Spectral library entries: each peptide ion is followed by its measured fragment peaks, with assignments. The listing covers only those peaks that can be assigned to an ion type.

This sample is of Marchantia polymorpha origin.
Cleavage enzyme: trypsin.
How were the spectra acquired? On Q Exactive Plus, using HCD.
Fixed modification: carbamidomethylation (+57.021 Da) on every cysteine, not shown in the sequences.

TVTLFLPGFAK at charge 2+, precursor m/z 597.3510
120.081 17 imm(F)
129.102 10 y1-18
147.113 14 y1
173.128 100 a2
183.113 8 b2-18
183.148 9 internal LP-28
187.144 24 internal TL-28
201.123 54 b2
211.143 7 internal LP
215.139 23 internal TL
284.159 14 b3-18
302.173 12 b3
519.292 57 y5
632.377 15 y6
779.440 35 y7
892.529 10 y8
993.574 31 y9
How sure: secure, 99%